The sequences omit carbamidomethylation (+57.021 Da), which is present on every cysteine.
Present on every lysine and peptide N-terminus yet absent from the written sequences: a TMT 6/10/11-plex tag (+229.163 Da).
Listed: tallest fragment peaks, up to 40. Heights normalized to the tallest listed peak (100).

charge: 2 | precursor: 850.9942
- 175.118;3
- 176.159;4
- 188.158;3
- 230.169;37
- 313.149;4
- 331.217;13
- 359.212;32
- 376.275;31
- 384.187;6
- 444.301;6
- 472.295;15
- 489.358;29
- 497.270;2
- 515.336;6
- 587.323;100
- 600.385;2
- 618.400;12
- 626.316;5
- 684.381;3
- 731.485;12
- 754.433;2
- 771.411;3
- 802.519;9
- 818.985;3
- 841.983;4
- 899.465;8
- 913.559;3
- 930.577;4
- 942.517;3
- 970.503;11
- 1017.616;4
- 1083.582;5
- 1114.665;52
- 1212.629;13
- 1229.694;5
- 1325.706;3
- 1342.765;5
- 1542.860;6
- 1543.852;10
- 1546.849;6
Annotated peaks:
| m/z | ion |
|---|---|
| 376.275 | y1 |
| 489.358 | y2 |
| 618.400 | y3 |
| 731.485 | y4 |
| 802.519 | y5 |
| 930.577 | y6 |
| 1017.616 | y7 |
| 1114.665 | y8 |
| 1229.694 | y9 |
| 1342.765 | y10 |
| 359.212 | b1 |
| 472.295 | b2 |
| 587.323 | b3 |
| 684.381 | b4 |
| 771.411 | b5 |
| 899.465 | b6 |
| 970.503 | b7 |
| 1083.582 | b8 |
| 1212.629 | b9 |
| 1325.706 | b10 |
| 600.385 | y3-H2O |
| 913.559 | y6-NH3 |
| 331.217 | a1 |
| 444.301 | a2 |
| 841.983 | prec-H2O++ |
| 313.149 | internal PSQ |
| 384.187 | internal PSQA |
| 497.270 | internal PSQAL |
| 626.316 | internal PSQALE |
| 230.169 | whole tag |
Interpretation: ELDPSQALEIK - almost certain, 99%
Modifications: only the fixed ones | Molecular formula: C70[13C]8H131N15[15N]2O24 | Theoretical neutral mass: 1699.9762 Da | Intensity explained: 91% | Cleavages seen: 10 of 10 | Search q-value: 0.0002 | Observed mass: 1699.974 Da | Residues whose order the peaks leave open: none

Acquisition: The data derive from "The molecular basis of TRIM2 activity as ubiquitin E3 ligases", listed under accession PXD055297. Species listed for the study: Homo sapiens and Mus musculus. Sample conditions: method: TMT isobaric labelling, high pH reversed-phase fractionation, nanoLC-MS/MS DDA; fraction: fraction 10. Proteolysis: trypsin. These are HCD spectra.